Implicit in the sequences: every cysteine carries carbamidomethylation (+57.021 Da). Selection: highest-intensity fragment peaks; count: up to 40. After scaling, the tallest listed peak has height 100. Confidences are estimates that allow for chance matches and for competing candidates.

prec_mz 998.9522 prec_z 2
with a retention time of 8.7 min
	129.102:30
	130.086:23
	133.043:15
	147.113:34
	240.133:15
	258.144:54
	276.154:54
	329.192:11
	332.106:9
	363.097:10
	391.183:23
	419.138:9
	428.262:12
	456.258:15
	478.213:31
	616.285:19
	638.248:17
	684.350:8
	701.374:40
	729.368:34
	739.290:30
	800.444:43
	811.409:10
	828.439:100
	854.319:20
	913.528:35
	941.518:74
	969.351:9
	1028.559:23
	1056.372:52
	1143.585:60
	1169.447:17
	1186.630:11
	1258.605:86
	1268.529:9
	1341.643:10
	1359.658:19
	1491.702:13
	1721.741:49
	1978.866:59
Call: REAVCIVLSDDTCSDEK
Chance of being right: 0.99
Other contenders: nothing close
Mods: only the fixed ones | Formula: C79H133N23O33S2 | Theoretical neutral mass: 1995.8878 Da | Error: +1.0 ppm | Intensity explained: 91% | Bonds covered: 13 of 16 | Observed mass: 1995.890 Da | Stretches of unproven order: R1-V4
Peak annotations:
b7 828.439
b11 1258.605
b8 941.518
b10 1143.585
y2-H2O 258.144
y2 276.154
y9 1056.372
b15 1721.741
a7 800.444
a6 701.374
a8 913.528
y1 147.113
b6 729.368
y4 478.213
y6 739.290
y1-H2O 129.102
b9 1028.559
y1-NH3 130.086
y3 391.183
y7 854.319
b5 616.285
b12 1359.658
y5 638.248
y10 1169.447
b4 456.258
immonium C(cam) 133.043
a4 428.262
a3 329.192
b7-NH3 811.409
int(CSD) 363.097
b12-H2O 1341.643
int(DDT) 332.106
y11 1268.529
y8 969.351
int(SDDT) 419.138

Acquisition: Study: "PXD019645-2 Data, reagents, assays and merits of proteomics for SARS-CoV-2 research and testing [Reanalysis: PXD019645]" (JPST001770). The peptides result from digestion with trypsin. Acquired on Orbitrap Fusion Lumos.